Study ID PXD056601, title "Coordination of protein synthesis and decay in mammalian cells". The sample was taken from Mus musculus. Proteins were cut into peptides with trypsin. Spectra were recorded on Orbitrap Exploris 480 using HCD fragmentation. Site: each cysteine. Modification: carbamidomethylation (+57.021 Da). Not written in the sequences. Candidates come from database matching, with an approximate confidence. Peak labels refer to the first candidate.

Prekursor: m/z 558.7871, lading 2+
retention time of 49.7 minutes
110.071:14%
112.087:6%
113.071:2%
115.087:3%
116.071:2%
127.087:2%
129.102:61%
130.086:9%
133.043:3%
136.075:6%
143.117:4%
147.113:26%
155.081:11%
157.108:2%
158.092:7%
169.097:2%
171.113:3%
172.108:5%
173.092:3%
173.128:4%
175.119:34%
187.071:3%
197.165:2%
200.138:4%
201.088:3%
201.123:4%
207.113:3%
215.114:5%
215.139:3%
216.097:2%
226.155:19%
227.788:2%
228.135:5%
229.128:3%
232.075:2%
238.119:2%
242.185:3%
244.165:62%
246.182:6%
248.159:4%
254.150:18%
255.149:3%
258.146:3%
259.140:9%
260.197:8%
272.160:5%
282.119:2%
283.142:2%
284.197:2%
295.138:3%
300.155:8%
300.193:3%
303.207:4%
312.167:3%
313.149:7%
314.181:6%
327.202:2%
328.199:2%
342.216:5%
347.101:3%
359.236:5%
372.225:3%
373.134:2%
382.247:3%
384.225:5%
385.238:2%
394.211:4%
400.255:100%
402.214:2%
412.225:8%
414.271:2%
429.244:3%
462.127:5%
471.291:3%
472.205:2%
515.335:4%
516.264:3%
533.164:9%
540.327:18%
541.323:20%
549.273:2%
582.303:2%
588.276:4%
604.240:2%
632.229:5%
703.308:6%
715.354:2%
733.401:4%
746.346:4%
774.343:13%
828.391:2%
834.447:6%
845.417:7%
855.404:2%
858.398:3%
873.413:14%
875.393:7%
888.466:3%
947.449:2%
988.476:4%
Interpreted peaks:
m/z 147.113: y1 +K
m/z 244.165: y2 +P
m/z 414.271: y4 +AV
m/z 715.354: y7 +ADD
m/z 875.393: y8 +C
m/z 988.476: y9 +L
m/z 242.185: b2 +KL
m/z 402.214: b3 +C
m/z 588.276: b5 +AD
m/z 703.308: b6 +D
m/z 774.343: b7 +A
m/z 873.413: b8 +V
m/z 129.102: y1-H2O
m/z 130.086: y1-NH3
m/z 226.155: y2-H2O
m/z 855.404: b8-H2O
m/z 746.346: a7
m/z 845.417: a8
m/z 347.101: int CAD
m/z 373.134: int ADDA
m/z 462.127: int CADD
m/z 133.043: Imm-C(cam)
Leading candidate: KLCADDAVPK
Confidence: firm
Mods: only the fixed ones
Formula: C47H81N13O16S
Calculated monoisotopic mass: 1115.5645 Da
Mass error: -4.3 ppm
Matched intensity: 35%
Bond coverage: 8 of 9
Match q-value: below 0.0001
Protein's organism: Mus musculus
Precursor neutral mass: 1115.560 Da